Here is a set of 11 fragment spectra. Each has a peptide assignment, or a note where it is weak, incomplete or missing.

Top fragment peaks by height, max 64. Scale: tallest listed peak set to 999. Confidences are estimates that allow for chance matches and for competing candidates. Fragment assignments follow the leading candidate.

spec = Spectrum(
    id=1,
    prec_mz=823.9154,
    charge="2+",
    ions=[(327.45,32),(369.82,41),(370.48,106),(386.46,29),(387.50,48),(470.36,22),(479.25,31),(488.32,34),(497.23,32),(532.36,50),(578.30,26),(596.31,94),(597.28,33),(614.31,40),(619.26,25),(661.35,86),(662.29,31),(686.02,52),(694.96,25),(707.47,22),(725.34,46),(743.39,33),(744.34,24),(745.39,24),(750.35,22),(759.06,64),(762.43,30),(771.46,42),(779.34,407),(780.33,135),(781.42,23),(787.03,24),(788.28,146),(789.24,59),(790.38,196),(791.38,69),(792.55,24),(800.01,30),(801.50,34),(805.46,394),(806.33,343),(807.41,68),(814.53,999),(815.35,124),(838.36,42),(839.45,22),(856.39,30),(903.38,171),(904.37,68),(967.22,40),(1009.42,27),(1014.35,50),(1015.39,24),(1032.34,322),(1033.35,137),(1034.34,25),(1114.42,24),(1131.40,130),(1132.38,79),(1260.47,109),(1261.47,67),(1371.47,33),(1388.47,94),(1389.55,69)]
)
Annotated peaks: 814.53 is p-H2O^2, 1032.34 is y9, 790.38 is y7, 903.38 is y8, 1033.35 is y9 13C, 1131.40 is y10, 1260.47 is y11, 1388.47 is y12, 596.31 is b5-H2O, 661.35 is y6, 1132.38 is y10 13C, 1389.55 is y12 13C, 791.38 is y7 13C, 904.37 is y8 13C, 1261.47 is y11 13C, 1014.35 is y9-H2O, 725.34 is b6-H2O, 838.36 is b7-H2O, 614.31 is b5, 1371.47 is y12-NH3, 497.23 is b4-H2O, 662.29 is y6 13C, 856.39 is b7, 839.45 is b7-H2O 13C
ID: EKQEVEIEENASIK isolated at M+1
ID confidence: confident
Bonds covered: 7 of 13; Source protein: Ubiquilin-like protein (BEMITA_LOCUS1049, A0A9P0EXU4); Precursor neutral mass: 1645.816 Da (M+1 peak)

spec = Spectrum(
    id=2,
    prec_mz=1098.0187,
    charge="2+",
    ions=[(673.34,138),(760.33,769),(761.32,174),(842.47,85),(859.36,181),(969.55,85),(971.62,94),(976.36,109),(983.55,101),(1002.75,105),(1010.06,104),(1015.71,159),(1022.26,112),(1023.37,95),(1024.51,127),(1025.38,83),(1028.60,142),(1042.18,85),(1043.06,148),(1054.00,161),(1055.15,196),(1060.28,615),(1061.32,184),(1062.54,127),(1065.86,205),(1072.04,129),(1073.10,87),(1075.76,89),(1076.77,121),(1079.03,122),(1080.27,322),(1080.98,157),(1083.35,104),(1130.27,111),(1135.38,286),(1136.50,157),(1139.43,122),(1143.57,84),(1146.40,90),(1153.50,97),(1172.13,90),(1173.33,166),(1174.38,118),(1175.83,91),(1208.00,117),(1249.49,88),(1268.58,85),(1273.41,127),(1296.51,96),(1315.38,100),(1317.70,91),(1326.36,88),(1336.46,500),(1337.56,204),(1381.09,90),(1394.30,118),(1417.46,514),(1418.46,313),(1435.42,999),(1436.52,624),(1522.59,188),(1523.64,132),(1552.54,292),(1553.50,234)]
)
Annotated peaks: 1435.42 is b13, 760.33 is y7, 1436.52 is b13 13C, 1060.28 is y10, 1417.46 is b13-H2O, 1336.46 is y12, 1418.46 is b13-H2O 13C, 1552.54 is y14, 1135.38 is b10, 1553.50 is y14 13C, 1337.56 is y12 13C, 1522.59 is b14, 1061.32 is y10 13C, 859.36 is y8 or b8, 761.32 is y7 13C, 1173.33 is y11, 1136.50 is b10 13C, 1523.64 is b14 13C, 1174.38 is y11 13C, 1022.26 is b9, 1249.49 is b11
ID: SLEEALSEYINSVSPDEIAE
ID confidence: probable
Bonds covered: 7 of 19; Source protein: Uncharacterized protein (BEMITA_LOCUS10623, A0A9P0AI44); Precursor neutral mass: 2194.023 Da

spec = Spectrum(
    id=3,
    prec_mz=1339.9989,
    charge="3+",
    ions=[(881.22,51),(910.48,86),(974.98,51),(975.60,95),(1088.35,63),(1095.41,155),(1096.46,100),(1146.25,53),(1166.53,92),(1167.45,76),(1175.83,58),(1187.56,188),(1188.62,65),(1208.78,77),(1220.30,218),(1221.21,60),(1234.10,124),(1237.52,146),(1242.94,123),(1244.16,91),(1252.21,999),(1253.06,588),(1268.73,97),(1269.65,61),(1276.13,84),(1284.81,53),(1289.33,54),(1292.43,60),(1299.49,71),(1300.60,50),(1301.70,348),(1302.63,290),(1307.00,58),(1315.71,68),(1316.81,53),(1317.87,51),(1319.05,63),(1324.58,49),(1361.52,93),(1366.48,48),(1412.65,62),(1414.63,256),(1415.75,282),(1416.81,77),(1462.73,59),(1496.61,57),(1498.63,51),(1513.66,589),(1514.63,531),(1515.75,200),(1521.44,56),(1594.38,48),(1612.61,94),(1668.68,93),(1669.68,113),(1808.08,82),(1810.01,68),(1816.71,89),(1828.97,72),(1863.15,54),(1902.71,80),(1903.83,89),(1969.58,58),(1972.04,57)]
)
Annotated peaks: 1252.21 is y24^2, 1513.66 is b14, 1514.63 is b14 13C, 1301.70 is y25^2, 1414.63 is b13, 1187.56 is b11, 1095.41 is y10, 1237.52 is y12, 1242.94 is y24-H2O^2 or y35-H2O^3, 1669.68 is y17 13C, 1096.46 is y10 13C, 1668.68 is y17, 1166.53 is y11, 1903.83 is y19 13C, 910.48 is y8, 1902.71 is y19, 1167.45 is y11 13C, 1315.71 is b12, 1188.62 is b11 13C, 1521.44 is y29^2, 1316.81 is b12 13C, 1366.48 is y13
ID: TLGKPESYVIVQVVPDQM[+15.9949]LSFGGSTEAAANC[+45.9877]LLMSIGK isolated at M+2
ID confidence: likely
Other contenders: TLGKPESYVIVQ[+0.9840]VVPDQM[+15.9949]LSFGGSTEAAANC[+45.9877]LLMSIGK isolated at M+1 (unlikely); TLGKPESYVIVQVVPDQM[+15.9949]LSFGGSTEAAAN[+0.9840]C[+45.9877]LLMSIGK isolated at M+1 (unlikely)
The 1 Da shift has two readings: isotope or deamidation.
Source protein: L-dopachrome isomerase (BEMITA_LOCUS6877, A0A9P0G3U9); Precursor neutral mass: 4016.975 Da (M+2 peak)

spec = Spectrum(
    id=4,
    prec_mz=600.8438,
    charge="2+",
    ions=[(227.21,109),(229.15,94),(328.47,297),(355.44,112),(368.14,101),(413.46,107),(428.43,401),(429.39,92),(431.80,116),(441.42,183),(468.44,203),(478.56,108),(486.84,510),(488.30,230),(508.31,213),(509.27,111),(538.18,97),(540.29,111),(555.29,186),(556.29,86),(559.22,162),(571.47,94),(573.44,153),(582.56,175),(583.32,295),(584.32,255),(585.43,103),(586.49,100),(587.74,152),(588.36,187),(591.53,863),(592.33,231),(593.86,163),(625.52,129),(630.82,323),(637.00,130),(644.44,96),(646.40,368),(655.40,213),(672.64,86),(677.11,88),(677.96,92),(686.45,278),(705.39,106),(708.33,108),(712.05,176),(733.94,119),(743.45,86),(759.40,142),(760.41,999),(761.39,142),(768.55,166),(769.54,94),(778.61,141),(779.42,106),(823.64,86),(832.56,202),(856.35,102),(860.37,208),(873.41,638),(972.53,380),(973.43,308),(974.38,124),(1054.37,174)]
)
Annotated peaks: 760.41 is y7, 591.53 is p-H2O^2, 873.41 is y8, 486.84 is y9^2, 428.43 is y8-H2O^2, 972.53 is y9, 646.40 is y6, 555.29 is b5, 559.22 is y5, 761.39 is y7 13C, 856.35 is b8, 229.15 is b2, 556.29 is b5 13C
ID: LDVLNSDVVVK
ID confidence: confident
Bonds covered: 6 of 10; Source protein: Dolichyl-diphosphooligosaccharide--protein glycosyltransferase subunit 1 (BEMITA_LOCUS14207, A0A9P0APJ3); Precursor neutral mass: 1199.673 Da

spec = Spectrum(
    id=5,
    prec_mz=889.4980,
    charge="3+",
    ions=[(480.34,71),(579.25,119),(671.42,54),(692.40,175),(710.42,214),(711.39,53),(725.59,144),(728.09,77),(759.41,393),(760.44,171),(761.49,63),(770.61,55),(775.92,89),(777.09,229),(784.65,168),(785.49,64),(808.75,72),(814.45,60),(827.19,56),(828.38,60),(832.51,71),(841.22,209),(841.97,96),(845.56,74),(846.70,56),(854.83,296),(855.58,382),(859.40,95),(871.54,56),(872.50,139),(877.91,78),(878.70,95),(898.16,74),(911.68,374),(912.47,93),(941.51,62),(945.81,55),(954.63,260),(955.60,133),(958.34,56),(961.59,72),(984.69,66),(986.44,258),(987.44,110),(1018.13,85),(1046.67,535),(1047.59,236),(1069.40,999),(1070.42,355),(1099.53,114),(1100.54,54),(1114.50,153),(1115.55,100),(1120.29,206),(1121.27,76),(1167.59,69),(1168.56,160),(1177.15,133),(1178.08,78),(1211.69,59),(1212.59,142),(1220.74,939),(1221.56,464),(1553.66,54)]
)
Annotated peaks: 1046.67 is y20-H2O^2, 986.44 is b20^2, 841.22 is y7, 1099.53 is b11-H2O, 775.92 is b16-H2O^2, 898.16 is y17^2, 871.54 is b9
ID: DAAKLGLMAFVGAPILAGKFVFDSVK isolated at M+1
ID confidence: unlikely
Precursor neutral mass: 2665.472 Da (M+1 peak)

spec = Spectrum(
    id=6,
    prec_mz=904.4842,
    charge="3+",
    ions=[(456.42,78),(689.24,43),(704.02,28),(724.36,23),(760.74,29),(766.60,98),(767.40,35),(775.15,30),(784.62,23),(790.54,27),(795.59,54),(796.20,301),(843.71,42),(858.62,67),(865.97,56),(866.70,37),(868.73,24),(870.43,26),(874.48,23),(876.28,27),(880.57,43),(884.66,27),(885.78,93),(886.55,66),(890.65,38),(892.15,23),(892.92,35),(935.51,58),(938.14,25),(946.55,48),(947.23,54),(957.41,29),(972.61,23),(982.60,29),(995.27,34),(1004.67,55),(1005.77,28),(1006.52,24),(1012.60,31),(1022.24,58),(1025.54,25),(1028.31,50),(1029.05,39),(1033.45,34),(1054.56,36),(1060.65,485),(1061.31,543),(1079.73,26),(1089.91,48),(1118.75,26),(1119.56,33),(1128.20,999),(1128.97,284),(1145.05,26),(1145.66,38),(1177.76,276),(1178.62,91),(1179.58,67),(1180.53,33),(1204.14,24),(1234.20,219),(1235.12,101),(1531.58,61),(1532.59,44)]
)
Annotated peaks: 1128.20 is y19^2, 1177.76 is y9 or y20^2, 1234.20 is y21^2, 766.60 is y12^2, 456.42 is b4, 858.62 is y14^2, 935.51 is y7, 1022.24 is y17^2, 689.24 is y5, 880.57 is b8, 1079.73 is y18^2, 972.61 is y16^2
ID: DKLVPDVLDAIPKEELFVSYYTR isolated at M+1
ID confidence: confident
Bonds covered: 10 of 22; Source protein: Uncharacterized protein (BEMITA_LOCUS6448, A0A9P0AC22); Precursor neutral mass: 2710.431 Da (M+1 peak)

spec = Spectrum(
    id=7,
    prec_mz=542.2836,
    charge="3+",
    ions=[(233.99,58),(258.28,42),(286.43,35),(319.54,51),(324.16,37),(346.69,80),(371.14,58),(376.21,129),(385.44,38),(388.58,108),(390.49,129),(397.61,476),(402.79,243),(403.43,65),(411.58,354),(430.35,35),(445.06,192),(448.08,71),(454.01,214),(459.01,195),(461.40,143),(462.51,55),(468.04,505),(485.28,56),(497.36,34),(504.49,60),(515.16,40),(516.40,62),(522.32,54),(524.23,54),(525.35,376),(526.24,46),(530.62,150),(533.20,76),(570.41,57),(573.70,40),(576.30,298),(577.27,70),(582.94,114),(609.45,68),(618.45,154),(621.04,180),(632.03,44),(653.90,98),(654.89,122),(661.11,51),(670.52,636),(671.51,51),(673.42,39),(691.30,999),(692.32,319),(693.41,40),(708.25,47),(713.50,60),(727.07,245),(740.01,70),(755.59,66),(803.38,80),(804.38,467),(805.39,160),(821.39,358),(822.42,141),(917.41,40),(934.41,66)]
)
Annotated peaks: 691.30 is y7, 670.52 is y12^2, 468.04 is b8^2, 804.38 is y8, 525.35 is b9^2, 821.39 is b7, 411.58 is b7^2, 692.32 is y7 13C, 576.30 is y6, 727.07 is y13^2, 459.01 is b8-H2O^2 or y9^2, 621.04 is y11^2, 805.39 is y8 13C, 618.45 is b11^2, 461.40 is y5, 822.42 is b7 13C, 582.94 is b10^2, 653.90 is b12^2, 803.38 is b7-H2O, 740.01 is b14^2, 577.27 is y6 13C, 755.59 is y14^2, 934.41 is b8, 462.51 is y5 13C, 522.32 is b5, 708.25 is b6
ID: N[+0.9840]GLVHWLLDDAAATK
ID confidence: probable
Bonds covered: 13 of 14; Source protein: 6-phosphogluconolactonase (BEMITA_LOCUS2889, A0A9P0F0B8); Precursor neutral mass: 1623.829 Da

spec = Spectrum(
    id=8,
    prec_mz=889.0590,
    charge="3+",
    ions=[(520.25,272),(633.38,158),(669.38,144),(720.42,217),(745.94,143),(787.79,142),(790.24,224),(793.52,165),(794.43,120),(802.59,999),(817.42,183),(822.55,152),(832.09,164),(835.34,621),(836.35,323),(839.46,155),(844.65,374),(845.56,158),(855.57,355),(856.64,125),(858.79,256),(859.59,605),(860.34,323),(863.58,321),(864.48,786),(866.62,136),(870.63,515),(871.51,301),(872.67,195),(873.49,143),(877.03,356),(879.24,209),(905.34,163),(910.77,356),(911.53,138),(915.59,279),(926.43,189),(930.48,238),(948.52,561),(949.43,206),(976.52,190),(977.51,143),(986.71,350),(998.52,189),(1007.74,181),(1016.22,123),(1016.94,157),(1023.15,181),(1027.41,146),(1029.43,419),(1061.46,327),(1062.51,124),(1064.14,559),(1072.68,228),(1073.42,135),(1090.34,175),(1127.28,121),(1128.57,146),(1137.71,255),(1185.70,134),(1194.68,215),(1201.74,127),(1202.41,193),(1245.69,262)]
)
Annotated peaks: 802.59 is b14^2, 835.34 is y7, 859.59 is b15^2, 948.52 is y8, 870.63 is y15^2, 1061.46 is y9, 836.35 is y7 13C, 520.25 is y4, 930.48 is y8-H2O, 720.42 is y6, 949.43 is y8 13C, 926.43 is b8, 817.42 is y7-H2O, 633.38 is y5, 1016.94 is b18^2, 1027.41 is b9, 669.38 is b5, 1073.42 is b19^2, 1062.51 is y9 13C
ID: IYNDYGEATC[+45.9877]EAN[+0.9840]LLLDSIEESR
ID confidence: likely
Other contenders: IYNDYGEATC[+45.9877]EANLLLDSIEESR isolated at M+1 (unlikely)
The 1 Da shift has two readings: isotope or deamidation.
Source protein: Uncharacterized protein (BEMITA_LOCUS10846, A0A9P0AKB1); Precursor neutral mass: 2664.155 Da

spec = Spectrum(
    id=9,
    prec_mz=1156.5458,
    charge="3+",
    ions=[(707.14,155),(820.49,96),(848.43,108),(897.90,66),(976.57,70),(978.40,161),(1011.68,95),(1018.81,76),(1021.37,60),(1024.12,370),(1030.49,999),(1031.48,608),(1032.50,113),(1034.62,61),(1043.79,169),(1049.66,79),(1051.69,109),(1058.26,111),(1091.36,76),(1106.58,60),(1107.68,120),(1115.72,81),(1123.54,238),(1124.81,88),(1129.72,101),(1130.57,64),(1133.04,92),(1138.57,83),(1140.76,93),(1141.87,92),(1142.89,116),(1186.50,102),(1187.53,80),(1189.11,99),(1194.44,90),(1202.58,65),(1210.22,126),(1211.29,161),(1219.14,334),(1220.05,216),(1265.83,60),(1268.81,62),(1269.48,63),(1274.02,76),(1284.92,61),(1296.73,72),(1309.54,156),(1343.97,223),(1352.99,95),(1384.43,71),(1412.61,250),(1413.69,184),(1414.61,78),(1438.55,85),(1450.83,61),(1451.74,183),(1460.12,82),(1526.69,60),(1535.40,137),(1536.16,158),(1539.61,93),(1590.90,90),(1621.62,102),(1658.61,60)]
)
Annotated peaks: 1030.49 is y10, 1031.48 is y10 13C, 1024.12 is y28^3, 1219.14 is b21^2, 1412.61 is y14, 1343.97 is y24^2, 1413.69 is y14 13C, 707.14 is y14^2, 1535.40 is y28^2, 1210.22 is b21-H2O^2, 1107.68 is y20^2, 1186.50 is y12, 1129.72 is y11, 820.49 is y8, 1460.12 is b26^2, 1187.53 is y12 13C, 1130.57 is y11 13C, 1269.48 is y23^2, 1450.83 is b26-H2O^2
ID: FC[+45.9877]TPASQC[+45.9877]PILDKEWENPEGVPISAILFGGR isolated at M+1
ID confidence: possible
Other contenders: FC[+45.9877]TPASQ[+0.9840]C[+45.9877]PILDKEWENPEGVPISAILFGGR (unlikely); FC[+45.9877]TPASQC[+45.9877]PILDKEWEN[+0.9840]PEGVPISAILFGGR (unlikely)
Source protein: Phosphoenolpyruvate carboxykinase [GTP] (BEMITA_LOCUS3703, A0A9P0A1L6); Precursor neutral mass: 3466.616 Da (M+1 peak)

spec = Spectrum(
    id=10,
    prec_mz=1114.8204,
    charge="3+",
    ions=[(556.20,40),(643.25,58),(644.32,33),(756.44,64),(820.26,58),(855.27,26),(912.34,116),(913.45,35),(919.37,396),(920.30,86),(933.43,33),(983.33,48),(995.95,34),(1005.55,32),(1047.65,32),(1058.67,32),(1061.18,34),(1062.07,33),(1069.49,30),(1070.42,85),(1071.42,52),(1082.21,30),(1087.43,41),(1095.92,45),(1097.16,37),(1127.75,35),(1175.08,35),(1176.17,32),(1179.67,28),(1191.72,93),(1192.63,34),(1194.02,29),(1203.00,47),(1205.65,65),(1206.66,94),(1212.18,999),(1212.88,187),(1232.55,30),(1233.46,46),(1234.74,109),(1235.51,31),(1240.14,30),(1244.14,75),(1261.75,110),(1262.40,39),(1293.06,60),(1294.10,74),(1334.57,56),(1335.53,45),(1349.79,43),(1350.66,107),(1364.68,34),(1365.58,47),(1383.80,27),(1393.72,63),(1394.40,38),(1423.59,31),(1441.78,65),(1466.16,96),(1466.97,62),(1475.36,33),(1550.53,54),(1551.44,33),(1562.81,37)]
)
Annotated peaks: 1212.18 is y21^2, 919.37 is b8, 912.34 is y8, 1261.75 is y22^2, 1466.16 is b26-H2O^2, 1206.66 is b21-H2O^2, 920.30 is b8 13C, 1070.42 is y10, 756.44 is y6, 1393.72 is b25^2, 820.26 is b7, 643.25 is y5, 1334.57 is y12, 1071.42 is y10 13C, 983.33 is y9, 1365.58 is b12, 1233.46 is y11, 1335.53 is y12 13C, 556.20 is y4, 1562.81 is y14, 913.45 is y8 13C, 855.27 is y7
ID: DVMDPDFVPYDAWNNDLTYSAGVLSYC[+45.9877]PK isolated at M+1
ID confidence: likely
Other contenders: DVMDPDFVPYDAWN[+0.9840]NDLTYSAGVLSYC[+45.9877]PK (unlikely); DVMDPDFVPYDAWNN[+0.9840]DLTYSAGVLSYC[+45.9877]PK (unlikely)
Source protein: Uncharacterized protein (BEMITA_LOCUS6239, A0A9P0F3Z8); Precursor neutral mass: 3341.439 Da (M+1 peak)

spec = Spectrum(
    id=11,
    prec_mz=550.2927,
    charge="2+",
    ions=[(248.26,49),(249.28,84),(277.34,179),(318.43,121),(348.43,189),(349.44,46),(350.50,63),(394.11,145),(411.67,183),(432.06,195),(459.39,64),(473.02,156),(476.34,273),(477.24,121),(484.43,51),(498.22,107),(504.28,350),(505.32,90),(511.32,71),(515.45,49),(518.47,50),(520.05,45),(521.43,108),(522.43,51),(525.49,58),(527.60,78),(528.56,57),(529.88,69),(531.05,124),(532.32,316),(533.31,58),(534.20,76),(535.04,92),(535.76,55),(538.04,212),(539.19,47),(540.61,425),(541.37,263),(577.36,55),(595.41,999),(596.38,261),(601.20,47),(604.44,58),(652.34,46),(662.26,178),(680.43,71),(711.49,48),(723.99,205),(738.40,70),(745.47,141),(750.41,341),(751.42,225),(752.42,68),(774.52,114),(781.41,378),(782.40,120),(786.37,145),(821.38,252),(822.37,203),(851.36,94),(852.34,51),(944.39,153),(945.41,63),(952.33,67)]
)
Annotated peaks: 595.41 is y5, 540.61 is p-H2O^2, 781.41 is y6, 504.28 is b4, 596.38 is y5 13C, 473.02 is y7^2, 944.39 is y7, 782.40 is y6 13C, 521.43 is y8^2, 498.22 is y4, 851.36 is b7, 505.32 is b4 13C, 738.40 is b6, 952.33 is b8, 945.41 is y7 13C, 577.36 is y5-H2O, 852.34 is b7 13C, 248.26 is y2, 601.20 is b5
ID: GPYWPHLTK isolated at M+1
ID confidence: confident
Bonds covered: 8 of 8; Source protein: CS domain-containing protein (BEMITA_LOCUS7502, A0A9P0AC39); Precursor neutral mass: 1098.571 Da (M+1 peak)

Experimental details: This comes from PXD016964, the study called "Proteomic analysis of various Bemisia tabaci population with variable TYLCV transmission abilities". The sample was prepared from Bemisia tabaci. The sample was digested using trypsin. MS instrument: LTQ Orbitrap Velos. MS2 resolution: low (0.5 m/z tolerance).